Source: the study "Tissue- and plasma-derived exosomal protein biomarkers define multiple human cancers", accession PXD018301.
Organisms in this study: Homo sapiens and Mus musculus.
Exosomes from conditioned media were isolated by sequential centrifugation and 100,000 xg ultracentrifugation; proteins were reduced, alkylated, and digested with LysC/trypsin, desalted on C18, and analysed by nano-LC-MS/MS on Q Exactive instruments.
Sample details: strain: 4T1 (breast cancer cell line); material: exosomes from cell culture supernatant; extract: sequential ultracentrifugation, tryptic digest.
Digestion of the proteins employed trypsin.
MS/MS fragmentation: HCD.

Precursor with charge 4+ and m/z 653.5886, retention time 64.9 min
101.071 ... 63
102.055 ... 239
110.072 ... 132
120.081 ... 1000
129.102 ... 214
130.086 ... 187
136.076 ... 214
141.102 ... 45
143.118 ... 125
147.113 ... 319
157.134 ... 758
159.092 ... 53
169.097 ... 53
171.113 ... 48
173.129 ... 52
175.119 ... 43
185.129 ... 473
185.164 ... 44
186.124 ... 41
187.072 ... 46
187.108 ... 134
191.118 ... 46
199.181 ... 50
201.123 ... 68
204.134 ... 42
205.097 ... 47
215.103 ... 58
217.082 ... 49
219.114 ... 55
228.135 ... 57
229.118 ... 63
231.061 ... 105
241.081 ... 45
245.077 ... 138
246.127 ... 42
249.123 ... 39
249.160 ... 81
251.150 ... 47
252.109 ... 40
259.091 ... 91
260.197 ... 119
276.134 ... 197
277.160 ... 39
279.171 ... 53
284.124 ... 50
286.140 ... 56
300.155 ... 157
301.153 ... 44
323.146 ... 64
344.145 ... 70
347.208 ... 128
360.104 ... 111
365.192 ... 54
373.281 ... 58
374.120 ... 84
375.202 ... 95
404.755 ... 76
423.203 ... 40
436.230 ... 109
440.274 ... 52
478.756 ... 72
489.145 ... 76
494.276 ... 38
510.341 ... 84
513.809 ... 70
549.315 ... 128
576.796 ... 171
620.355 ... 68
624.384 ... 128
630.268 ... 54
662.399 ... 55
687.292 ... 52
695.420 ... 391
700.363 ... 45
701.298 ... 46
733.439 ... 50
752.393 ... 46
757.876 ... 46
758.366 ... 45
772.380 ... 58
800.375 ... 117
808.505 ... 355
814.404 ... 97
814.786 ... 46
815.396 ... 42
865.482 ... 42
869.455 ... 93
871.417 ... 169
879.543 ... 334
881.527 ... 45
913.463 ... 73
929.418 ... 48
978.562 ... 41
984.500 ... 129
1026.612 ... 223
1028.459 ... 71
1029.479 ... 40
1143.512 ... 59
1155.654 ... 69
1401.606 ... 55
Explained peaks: {"y(1)": 147.113, "y(2)": 260.197, "y(3)": 373.281, "y(4)": 510.341, "y(5)": 624.384, "y(6)": 695.420, "y(7)": 808.505, "y(7)++": 404.755, "y(8)": 879.543, "y(8)++": 440.274, "y(9)": 1026.612, "y(9)++": 513.809, "y(10)": 1155.654, "y(12)++": 700.363, "y(13)++": 757.876, "b(2)": 185.129, "b(3)": 300.155, "b(8)": 871.417, "b(9)": 984.500, "y(1)-H2O": 129.102, "y(1)-NH3": 130.086, "a(2)": 157.134, "internal GL-CO": 143.118, "internal GL": 171.113, "internal AD": 187.072, "internal DV-CO": 187.108, "internal FA-CO": 191.118, "internal LD-CO": 201.123, "internal DV": 215.103, "internal DE-CO": 217.082, "internal FA": 219.114, "internal LD": 229.118, "internal DD": 231.061, "internal EE-H2O": 241.081, "internal DE": 245.077, "internal HL": 251.150, "internal NH": 252.109, "internal EE": 259.091, "internal ADV": 286.140, "internal DK[Carbamidomethyl]": 301.153, "internal ANH": 323.146, "internal LDD": 344.145, "internal DDE": 360.104, "internal NHL": 365.192, "internal DEE": 374.120, "internal LANH": 436.230, "internal DDEE": 489.145, "imm(E)": 102.055, "imm(H)": 110.072, "imm(F)": 120.081}
Suggested sequence: LADVDK[Carbamidomethyl]DGLLDDEEFALANHLIK, unlikely; else LADVD[Carbamidomethyl]KDGLLDDEEFALANHLIK, unlikely; else LADVDKD[Carbamidomethyl]GLLDDEEFALANHLIK, unlikely
Positional isomers that this scan does not fully resolve.
Precursor neutral mass: 2610.325 Da